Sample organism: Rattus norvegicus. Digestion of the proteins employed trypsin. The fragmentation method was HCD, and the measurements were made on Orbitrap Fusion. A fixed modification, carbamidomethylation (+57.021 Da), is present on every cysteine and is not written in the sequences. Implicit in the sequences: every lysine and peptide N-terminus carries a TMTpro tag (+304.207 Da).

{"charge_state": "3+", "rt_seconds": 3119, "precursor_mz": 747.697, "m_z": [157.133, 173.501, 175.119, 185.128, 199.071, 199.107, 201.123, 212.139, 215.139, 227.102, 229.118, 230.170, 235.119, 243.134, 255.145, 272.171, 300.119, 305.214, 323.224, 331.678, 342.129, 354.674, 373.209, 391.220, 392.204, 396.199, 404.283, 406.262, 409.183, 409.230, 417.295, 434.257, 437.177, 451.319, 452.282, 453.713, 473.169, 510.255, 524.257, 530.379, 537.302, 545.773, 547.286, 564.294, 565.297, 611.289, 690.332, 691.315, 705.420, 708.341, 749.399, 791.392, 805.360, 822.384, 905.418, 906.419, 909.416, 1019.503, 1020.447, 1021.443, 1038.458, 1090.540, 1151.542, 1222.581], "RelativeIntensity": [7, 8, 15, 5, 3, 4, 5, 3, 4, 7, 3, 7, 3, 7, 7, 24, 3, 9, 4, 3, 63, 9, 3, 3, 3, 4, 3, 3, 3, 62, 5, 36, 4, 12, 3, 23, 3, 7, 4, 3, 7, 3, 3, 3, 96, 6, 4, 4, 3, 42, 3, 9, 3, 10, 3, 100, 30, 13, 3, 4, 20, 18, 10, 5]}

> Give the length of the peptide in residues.
17 amino acid residues.

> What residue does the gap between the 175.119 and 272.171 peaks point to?
The peaks are 97.052 apart, matching proline (P) with residue mass 97.053.

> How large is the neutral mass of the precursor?
In daltons, 2240.069, from (m/z − 1.00728) × 3.

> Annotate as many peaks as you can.
175.119: y1 +R, 272.171: y2 +P, 409.230: y3 +H, 524.257: y4 +D, 611.289: y5 +S, 708.341: y6 +P, 354.674: y6 2+, 822.384: y7 +N, 909.416: y8 +S, 1038.458: y9 +E, 1151.542: y10 +L, 1222.581: y11 +A, 434.257: b1 +E, 565.297: b2 +M, 791.392: b4 +PE, 906.419: b5 +D, 1019.503: b6 +L, 1090.540: b7 +A, 255.145: y2-NH3, 391.220: y3-H2O, 392.204: y3-NH3, 690.332: y6-H2O, 691.315: y6-NH3, 805.360: y7-NH3, 1020.447: y9-H2O, 547.286: b2-H2O, 406.262: a1, 537.302: a2, 157.133: int. LA-CO, 185.128: int. LA, 199.107: int. PE-CO, 201.123: int. DL-CO, 215.139: int. LE-CO, 227.102: int. PE, 229.118: int. DL, 235.119: int. HP, 243.134: int. LE, 300.119: int. PSD, 342.129: int. PED, 437.177: int. PSDH, 473.169: int. MPED, 305.214: whole tag, 1021.443: y9-H2O isotope

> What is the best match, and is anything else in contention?
EMPEDLALESNPSDHPR (prob. 0.99)

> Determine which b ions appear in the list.
b1, b2, b4, b5, b6 and b7.

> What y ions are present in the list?
y1, y2, y3, y4, y5, y6, y7, y8, y9, y10 and y11.